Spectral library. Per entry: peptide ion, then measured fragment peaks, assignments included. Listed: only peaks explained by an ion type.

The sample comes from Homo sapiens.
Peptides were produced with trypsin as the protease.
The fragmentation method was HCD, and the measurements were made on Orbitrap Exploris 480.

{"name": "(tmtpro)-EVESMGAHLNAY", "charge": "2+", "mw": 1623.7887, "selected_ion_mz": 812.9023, "mz_values": [110.07, 158.09, 181.11, 186.09, 209.10, 223.16, 228.13, 251.15, 253.12, 266.12, 276.10, 305.21, 365.19, 406.26, 434.26, 436.23, 505.33, 533.33, 564.28, 573.28, 600.28, 617.30, 629.82, 634.37, 662.37, 686.85, 721.41, 731.39, 749.40, 852.45, 862.43, 880.44, 937.46, 963.44, 980.50, 1008.50], "intensity_values": [100, 2, 3, 2, 2, 5, 3, 6, 1, 2, 1, 2, 3, 1, 9, 2, 1, 6, 2, 10, 2, 2, 2, 2, 10, 3, 1, 6, 12, 2, 2, 6, 26, 1, 8, 39], "ann": ["imm H", "int. NA-CO", "int. AH-CO", "int. NA", "int. AH", "int. HL-CO", "int. LN", "int. HL", "y2", "int. GAH", "int. SMG", "whole tag", "int. HLN", "a1", "b1", "int. AHLN", "a2", "b2", "b8-H2O++", "b8++", "y5-NH3", "y5", "b9++", "a3", "b3", "b10++", "a4", "b4-H2O", "b4", "a5", "b5-H2O", "b5", "b6", "y9", "a7", "b7"]}
ID confidence: 0.99

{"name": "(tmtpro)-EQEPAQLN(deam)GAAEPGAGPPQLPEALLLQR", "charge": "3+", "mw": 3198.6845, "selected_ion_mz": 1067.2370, "mz_values": [155.08, 169.10, 175.12, 198.12, 201.09, 209.09, 226.12, 227.10, 244.09, 283.14, 286.14, 297.16, 298.14, 303.18, 305.21, 323.17, 339.20, 357.18, 380.19, 416.26, 434.26, 436.26, 525.27, 529.35, 562.32, 663.36, 687.91, 691.36, 713.47, 788.41, 828.98, 829.48, 831.45, 859.45, 939.56, 987.51, 1052.65, 1100.59, 1180.70, 1215.62, 1277.76, 1343.68, 1374.81, 1431.83, 1543.76, 1656.94], "intensity_values": [21, 5, 15, 4, 6, 4, 24, 5, 7, 11, 6, 26, 5, 7, 5, 13, 5, 5, 12, 9, 14, 8, 7, 6, 18, 9, 24, 100, 12, 5, 7, 10, 5, 26, 74, 33, 15, 8, 6, 10, 26, 7, 20, 18, 7, 32], "ann": ["int. PG", "int. PA", "y1", "int. PQ-CO", "int. AE", "int. EP-H2O", "int. PQ", "int. EP", "int. N(deam)GA", "int. PGAG", "int. LN(deam)G", "int. PAQ", "int. EPA", "y2", "whole tag", "int. PPQ", "int. PQL", "int. QLN(deam)", "int. GPPQ", "y3", "b1", "int. PPQL", "int. PAQLN(deam)", "y4", "b2", "a3", "y12++", "b3", "y6", "b4", "y16++", "y16++ isotope", "a5", "b5", "y8", "b6", "y9", "b7", "y10", "b8", "y11", "b10", "y12", "y13", "b12", "y16"]}
ID confidence: 0.99

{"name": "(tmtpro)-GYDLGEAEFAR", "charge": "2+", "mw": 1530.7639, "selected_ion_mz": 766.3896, "mz_values": [112.09, 120.08, 136.08, 158.09, 175.12, 229.13, 240.10, 246.16, 258.11, 305.21, 362.24, 376.20, 393.22, 593.30, 640.33, 753.41, 779.37, 810.43, 892.45, 939.47, 1010.51, 1139.55, 1170.54], "intensity_values": [11, 31, 18, 14, 81, 12, 10, 9, 14, 33, 7, 10, 29, 36, 32, 13, 12, 14, 100, 17, 10, 12, 7], "ann": ["imm R-NH3", "imm F", "imm Y", "y1-NH3", "y1", "y2-NH3", "int. GEA-H2O", "y2", "int. GEA", "whole tag", "b1", "y3-NH3", "y3", "y5", "b3", "b4", "y7", "b5", "y8", "b6", "b7", "b8", "y10"]}
ID confidence: 0.99